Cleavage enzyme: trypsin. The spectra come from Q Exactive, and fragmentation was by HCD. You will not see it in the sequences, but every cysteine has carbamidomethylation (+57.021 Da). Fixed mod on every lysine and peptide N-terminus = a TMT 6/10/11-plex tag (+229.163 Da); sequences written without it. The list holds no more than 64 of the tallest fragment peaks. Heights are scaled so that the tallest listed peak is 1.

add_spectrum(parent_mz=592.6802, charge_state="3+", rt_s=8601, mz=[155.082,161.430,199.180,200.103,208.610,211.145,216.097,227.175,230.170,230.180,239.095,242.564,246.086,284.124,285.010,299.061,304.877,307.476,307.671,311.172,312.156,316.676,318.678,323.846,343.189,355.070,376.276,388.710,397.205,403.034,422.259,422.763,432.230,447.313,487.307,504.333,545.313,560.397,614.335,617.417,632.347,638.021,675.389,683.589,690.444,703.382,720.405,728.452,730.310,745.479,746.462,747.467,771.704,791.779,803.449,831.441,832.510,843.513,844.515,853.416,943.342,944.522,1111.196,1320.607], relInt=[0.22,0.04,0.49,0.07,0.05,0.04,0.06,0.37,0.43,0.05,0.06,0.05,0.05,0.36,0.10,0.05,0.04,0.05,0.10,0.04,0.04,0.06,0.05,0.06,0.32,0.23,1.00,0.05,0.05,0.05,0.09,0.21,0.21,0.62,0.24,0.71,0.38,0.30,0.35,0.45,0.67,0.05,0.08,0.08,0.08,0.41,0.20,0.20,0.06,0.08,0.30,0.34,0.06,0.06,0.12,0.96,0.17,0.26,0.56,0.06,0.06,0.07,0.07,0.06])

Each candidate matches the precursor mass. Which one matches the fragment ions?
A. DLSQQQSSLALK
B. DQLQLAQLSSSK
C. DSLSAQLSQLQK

Answer: C, DSLSAQLSQLQK. Matching the b and y ions to the spectrum gives 3 for A, 1 for B and 11 for C.

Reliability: high
Assignments: 200.103 (AQ internal), 216.097 (SQ internal), 230.170 (tag ion), 376.276 (y_1), 432.230 (b_2), 487.307 (y_2-17), 504.333 (y_2), 545.313 (b_3), 614.335 (b_4-18), 617.417 (y_3), 632.347 (b_4), 675.389 (a_5), 703.382 (b_5), 728.452 (y_4-17), 745.479 (y_4), 803.449 (a_6), 831.441 (b_6), 832.510 (y_5), 944.522 (b_7)